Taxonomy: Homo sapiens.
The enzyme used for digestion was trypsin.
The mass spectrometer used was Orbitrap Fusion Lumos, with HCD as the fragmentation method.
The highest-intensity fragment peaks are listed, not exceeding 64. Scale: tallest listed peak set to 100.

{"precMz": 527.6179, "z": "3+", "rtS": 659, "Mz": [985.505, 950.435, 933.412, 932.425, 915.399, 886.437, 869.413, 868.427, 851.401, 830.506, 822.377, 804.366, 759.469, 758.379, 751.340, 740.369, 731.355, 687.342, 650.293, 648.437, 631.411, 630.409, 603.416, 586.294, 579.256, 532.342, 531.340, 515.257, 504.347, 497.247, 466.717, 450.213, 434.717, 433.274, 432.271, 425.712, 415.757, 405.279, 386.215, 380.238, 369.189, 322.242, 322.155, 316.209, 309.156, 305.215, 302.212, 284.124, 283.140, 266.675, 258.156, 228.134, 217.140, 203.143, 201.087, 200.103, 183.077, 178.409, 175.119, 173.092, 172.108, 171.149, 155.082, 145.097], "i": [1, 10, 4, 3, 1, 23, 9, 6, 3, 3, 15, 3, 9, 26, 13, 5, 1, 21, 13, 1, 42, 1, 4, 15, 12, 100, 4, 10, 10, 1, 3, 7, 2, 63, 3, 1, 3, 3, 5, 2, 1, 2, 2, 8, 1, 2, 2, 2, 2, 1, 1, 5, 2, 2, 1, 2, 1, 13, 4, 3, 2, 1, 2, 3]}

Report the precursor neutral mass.
Subtract 1.00728 from the m/z and multiply the result by 3: 1579.832 Da.

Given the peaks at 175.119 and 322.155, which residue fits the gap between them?
Peak-to-peak difference 147.036; matches methionine (M) with oxidation, residue mass 147.035.

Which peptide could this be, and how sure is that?
[TMTpro]-QVVQATAEQM[Oxidation]R (confidence 99%)

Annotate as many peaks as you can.
b2	532.342
b1	433.274
b3	631.411
y7-CH4SO	758.379
y8-CH4SO	886.437
y6-CH4SO	687.342
y7	822.377
y5-CH4SO	586.294
y6	751.340
y5	650.293
y4	579.256
y4-CH4SO	515.257
y8	950.435
a2	504.347
b4	759.469
y3	450.213
y3-CH4SO	386.215
int VQ	228.134
y8-NH3	933.412
y1	175.119
a3	603.416
int AT-CO	145.097
int AT	173.092
y8-H2O²⁺	466.717
y8-H2O	932.425
a1	405.279
y7-H2O	804.366
b5	830.506
int AT-H2O	155.082
y2	322.155
int QA	200.103
int QA-CO	172.108
whole tag	305.215
y2-CH4SO	258.156
int AE	201.087
int AE-H2O	183.077
y9-CH4SO	985.505

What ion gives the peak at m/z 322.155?
What appears at m/z 322.155 is y2, namely the last 2 residues (MR), charge 1+.

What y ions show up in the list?
y1, y2, y3, y4, y5, y6, y7 and y8.

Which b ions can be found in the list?
b1, b2, b3, b4 and b5.

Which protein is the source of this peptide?
Ubiquitin-associated protein 2 (UBAP2, Q5T6F2), residues 30 to 40.